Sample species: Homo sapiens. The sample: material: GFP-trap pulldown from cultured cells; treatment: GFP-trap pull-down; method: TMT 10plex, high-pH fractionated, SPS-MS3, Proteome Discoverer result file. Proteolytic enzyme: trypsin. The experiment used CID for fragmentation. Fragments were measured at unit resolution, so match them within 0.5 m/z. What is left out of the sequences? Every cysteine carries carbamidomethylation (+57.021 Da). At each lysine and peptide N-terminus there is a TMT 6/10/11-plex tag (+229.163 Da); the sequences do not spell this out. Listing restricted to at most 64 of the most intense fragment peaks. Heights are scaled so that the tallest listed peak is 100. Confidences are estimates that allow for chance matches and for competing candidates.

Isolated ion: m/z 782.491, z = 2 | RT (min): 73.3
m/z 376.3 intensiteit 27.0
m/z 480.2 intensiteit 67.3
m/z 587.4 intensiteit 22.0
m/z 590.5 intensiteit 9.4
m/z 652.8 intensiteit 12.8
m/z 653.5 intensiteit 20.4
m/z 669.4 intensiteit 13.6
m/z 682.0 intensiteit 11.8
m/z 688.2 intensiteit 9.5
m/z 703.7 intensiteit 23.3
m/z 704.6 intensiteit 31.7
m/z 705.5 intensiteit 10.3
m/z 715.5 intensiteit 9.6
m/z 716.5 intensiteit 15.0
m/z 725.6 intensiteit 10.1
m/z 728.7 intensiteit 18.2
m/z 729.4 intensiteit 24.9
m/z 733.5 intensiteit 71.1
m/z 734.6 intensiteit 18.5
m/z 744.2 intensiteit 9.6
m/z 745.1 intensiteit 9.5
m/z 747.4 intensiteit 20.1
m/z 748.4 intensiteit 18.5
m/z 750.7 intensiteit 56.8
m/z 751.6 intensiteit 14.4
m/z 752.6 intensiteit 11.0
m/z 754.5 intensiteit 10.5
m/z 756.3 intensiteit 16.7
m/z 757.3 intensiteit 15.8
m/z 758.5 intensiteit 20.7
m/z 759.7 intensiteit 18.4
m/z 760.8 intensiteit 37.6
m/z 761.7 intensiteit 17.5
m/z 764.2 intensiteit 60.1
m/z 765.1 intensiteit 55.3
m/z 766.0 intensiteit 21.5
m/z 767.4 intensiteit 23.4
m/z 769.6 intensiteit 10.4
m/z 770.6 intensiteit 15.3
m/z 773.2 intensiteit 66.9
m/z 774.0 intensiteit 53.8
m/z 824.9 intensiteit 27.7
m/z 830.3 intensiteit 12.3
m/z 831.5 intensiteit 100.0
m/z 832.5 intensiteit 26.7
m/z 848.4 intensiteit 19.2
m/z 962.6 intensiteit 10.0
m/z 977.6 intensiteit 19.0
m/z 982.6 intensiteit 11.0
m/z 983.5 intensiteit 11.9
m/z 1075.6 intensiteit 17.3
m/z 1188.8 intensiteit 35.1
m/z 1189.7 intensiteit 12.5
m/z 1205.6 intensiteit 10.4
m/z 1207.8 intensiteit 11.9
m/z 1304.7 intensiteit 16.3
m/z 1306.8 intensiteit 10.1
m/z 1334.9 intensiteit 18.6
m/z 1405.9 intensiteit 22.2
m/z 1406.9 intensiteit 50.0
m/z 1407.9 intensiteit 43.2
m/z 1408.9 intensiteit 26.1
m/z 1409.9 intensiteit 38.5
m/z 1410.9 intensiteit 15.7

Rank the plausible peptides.
KEDMLLK
Match confidence: 95%

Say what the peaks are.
{"376.3": "y1", "587.4": "b1", "716.5": "b2", "733.5": "y4", "734.6": "y4 isotope", "773.2": "parent-H2O++", "831.5": "b3", "832.5": "b3 isotope", "848.4": "y5", "962.6": "b4", "977.6": "y6", "1075.6": "b5", "1188.8": "b6", "1189.7": "b6 isotope"}

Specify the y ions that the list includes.
y1, y4, y5 and y6.

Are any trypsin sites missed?
1, located after K1.

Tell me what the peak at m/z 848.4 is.
That's y5 at m/z 848.4, in other words the last 5 residues (DMLLK), charge 1+.